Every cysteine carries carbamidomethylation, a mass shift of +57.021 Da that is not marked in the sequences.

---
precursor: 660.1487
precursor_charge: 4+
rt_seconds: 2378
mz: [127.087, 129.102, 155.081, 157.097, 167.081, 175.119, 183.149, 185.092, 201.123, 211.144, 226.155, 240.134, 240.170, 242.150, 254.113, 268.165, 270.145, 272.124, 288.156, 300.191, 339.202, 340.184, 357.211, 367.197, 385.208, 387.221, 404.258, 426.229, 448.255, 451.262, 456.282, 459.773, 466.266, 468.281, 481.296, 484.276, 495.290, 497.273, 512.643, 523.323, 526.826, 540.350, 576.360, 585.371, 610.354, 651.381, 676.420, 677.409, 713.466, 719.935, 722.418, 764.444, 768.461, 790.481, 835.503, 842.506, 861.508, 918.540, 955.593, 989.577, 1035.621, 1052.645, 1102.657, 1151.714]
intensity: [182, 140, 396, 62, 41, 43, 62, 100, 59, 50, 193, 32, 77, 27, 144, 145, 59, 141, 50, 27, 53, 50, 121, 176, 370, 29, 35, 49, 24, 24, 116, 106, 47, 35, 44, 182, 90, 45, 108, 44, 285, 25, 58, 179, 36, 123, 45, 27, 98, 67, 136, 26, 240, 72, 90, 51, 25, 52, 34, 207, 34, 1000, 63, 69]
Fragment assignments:
mz,ion
175.119,y1 +R
585.371,y5
713.466,y6 +K
842.506,y7 +E
955.593,y8 +L
1052.645,y9 +P
526.826,y9 2+
1151.714,y10 +V
576.360,y10 2+
676.420,y12 2+ +SL
719.935,y13 2+ +S
768.461,y14 2+ +P
512.643,y14 3+
155.081,b2 +GP
268.165,b3 +L
339.202,b7 2+
790.481,b8 +L
918.540,b9 +Q
459.773,b9 2+
989.577,b10 +A
495.290,b10 2+
1102.657,b11 +L
1035.621,y9-NH3
451.262,b9-NH3 2+
127.087,a2
240.170,a3
157.097,int. PS-CO
167.081,int. PS-H2O
183.149,int. PL-CO
185.092,int. PS
201.123,int. SL
211.144,int. PL
226.155,int. PK
242.150,int. LQ
254.113,int. PSS-H2O
270.145,int. SSL-H2O
272.124,int. PSS
288.156,int. SSL
300.191,int. SLV
340.184,int. PLE
385.208,int. LPSS
387.221,int. SSLV
468.281,int. PLEK
484.276,int. PSSLV
497.273,int. PSLQA
523.323,int. PKPSL
610.354,int. PSLQAL
651.381,int. PKPSLQ
Leading candidate: GPLPKPSLQALPSSLVPLEKPVTLR [almost certain]
Mods: none

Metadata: This one is from Homo sapiens. How were the ions fragmented? By HCD.